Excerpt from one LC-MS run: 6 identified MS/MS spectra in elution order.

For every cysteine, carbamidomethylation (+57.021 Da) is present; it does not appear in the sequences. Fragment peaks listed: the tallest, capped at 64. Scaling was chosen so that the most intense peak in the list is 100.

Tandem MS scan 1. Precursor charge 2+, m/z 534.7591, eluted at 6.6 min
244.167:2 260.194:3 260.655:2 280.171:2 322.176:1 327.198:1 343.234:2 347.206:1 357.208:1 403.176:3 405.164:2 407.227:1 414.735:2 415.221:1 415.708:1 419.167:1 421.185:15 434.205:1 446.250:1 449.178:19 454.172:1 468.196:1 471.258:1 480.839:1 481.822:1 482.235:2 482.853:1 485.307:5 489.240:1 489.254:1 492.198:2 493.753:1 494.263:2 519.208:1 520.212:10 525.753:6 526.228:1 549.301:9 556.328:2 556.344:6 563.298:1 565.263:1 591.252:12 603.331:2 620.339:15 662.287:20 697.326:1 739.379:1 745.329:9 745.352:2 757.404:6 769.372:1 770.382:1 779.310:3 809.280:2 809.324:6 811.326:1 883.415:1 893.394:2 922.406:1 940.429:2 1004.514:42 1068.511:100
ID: [Gln->pyro-Glu]-QEAHAAAM[Oxidation]IK
Assignment confidence: 99%
Assignments: 1068.511 (parent), 662.287 (b7), 449.178 (b4), 620.339 (y6), 591.252 (b6), 520.212 (b5), 745.329 (b8-CH4SO), 549.301 (y5), 556.344 (y6-CH4SO), 809.324 (b8), 525.753 (parent-H2O++), 757.404 (y7), 485.307 (y5-CH4SO), 260.194 (y2), 343.234 (y3-CH4SO), 405.164 (b8++), 922.406 (b9), 407.227 (y3)

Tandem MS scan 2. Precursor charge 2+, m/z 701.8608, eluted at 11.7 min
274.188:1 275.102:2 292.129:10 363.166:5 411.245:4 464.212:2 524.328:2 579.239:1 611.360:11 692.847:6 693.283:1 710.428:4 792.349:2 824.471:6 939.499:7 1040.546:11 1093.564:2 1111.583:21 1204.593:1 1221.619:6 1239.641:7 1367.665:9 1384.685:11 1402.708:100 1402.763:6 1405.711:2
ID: YQATDNVSLHVR
Assignment confidence: 90%
Assignments: 1402.708 (parent), 1111.583 (y10), 1040.546 (y9), 611.360 (y5), 292.129 (b2), 939.499 (y8), 1239.641 (y11), 692.847 (parent-H2O++), 824.471 (y7), 1221.619 (y11-H2O), 363.166 (b3), 411.245 (y3), 710.428 (y6), 792.349 (b7), 524.328 (y4), 1093.564 (y10-H2O), 275.102 (b2-NH3), 464.212 (b4), 579.239 (b5), 274.188 (y2), 693.283 (b6)

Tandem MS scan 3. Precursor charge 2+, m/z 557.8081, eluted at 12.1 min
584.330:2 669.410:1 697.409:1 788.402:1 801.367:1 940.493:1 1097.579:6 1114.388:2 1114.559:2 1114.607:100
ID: RVAAWIQDR
Assignment confidence: 90%
Assignments: 1114.607 (parent), 584.330 (b5), 940.493 (b8), 697.409 (b6), 788.402 (y6)

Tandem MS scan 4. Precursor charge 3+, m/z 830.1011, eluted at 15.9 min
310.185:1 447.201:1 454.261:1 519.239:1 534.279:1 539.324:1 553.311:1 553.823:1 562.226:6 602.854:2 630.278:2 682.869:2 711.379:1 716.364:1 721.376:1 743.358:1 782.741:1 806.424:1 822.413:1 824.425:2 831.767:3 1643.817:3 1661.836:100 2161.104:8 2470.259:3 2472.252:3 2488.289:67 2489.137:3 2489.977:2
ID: AAGKPIDKPNLVCGPVQICWHK
Assignment confidence: 90%
Assignments: 2488.289 (parent), 2161.104 (y18), 682.869 (b13++), 824.425 (parent-NH3+++), 602.854 (b12++), 630.278 (y4), 743.358 (y5), 782.741 (y20+++), 534.279 (y8++), 806.424 (y21+++), 711.379 (b14++), 553.311 (b11++), 310.185 (b4-H2O)

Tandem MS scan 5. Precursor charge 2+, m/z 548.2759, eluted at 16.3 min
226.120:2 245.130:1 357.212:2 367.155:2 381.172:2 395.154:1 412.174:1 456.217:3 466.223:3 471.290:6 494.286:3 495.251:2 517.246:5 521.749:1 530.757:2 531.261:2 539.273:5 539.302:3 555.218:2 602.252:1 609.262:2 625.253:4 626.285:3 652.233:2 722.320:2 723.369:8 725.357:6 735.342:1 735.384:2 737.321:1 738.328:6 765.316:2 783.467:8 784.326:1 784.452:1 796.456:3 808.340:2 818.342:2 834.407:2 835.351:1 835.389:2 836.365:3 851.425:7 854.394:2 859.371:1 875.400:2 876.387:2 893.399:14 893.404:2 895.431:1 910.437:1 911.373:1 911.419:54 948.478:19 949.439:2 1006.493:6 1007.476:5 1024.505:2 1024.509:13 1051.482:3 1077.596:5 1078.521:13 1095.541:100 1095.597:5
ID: FPQGGDFSLK
Assignment confidence: 90%
Assignments: 1095.541 (parent), 948.478 (y9), 723.369 (y7), 851.425 (y8), 539.273 (parent-H2O++), 466.223 (y9-NH3++), 836.365 (b8), 818.342 (b8-H2O), 834.407 (y8-NH3), 949.439 (b9), 602.252 (b6), 245.130 (b2)

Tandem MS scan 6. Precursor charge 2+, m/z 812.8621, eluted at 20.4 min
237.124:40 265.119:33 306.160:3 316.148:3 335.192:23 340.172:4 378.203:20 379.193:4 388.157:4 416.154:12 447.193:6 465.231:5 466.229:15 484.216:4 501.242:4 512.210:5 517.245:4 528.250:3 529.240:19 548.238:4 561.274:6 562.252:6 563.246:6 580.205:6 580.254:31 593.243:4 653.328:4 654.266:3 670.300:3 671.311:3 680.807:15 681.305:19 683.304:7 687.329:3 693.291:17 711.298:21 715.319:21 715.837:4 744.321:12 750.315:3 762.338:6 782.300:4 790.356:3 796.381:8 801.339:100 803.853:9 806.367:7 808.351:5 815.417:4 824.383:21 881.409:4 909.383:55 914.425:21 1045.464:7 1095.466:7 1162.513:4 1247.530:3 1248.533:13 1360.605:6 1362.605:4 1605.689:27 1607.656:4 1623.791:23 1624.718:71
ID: TYLSDMIGYDMTSK
Assignment confidence: 99%
Assignments: 801.339 (y7), 1624.718 (parent), 237.124 (a2), 265.119 (b2), 580.254 (b5), 335.192 (y3), 914.425 (y8), 824.383 (b7), 711.298 (b6), 378.203 (b3), 681.305 (y12++ M+1), 693.291 (b6-H2O), 466.229 (y4), 680.807 (y12++), 744.321 (y6), 803.853 (parent-H2O++), 806.367 (b7-H2O), 683.304 (a6), 1045.464 (y9), 562.252 (b5-H2O), 563.246 (y5-H2O), 762.338 (y13++), 1360.605 (y12), 447.193 (internal LSDM), 465.231 (b4), 881.409 (b8), 316.148 (internal LSD), 1247.530 (y11)

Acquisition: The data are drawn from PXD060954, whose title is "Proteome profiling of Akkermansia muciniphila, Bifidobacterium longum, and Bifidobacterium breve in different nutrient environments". Sample: Akkermansia muciniphila ATCC BAA-835. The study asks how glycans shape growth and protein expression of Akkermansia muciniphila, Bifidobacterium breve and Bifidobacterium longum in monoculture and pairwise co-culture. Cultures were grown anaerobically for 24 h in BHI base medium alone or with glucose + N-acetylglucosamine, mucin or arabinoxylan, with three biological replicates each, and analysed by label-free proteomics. Recorded for this sample: strain: ATCC BAA-835; treatment: monoculture; medium: BHI base medium; material: cell pellet; time: 24 h. The digest was prepared with trypsin. Spectra from timsTOF Pro.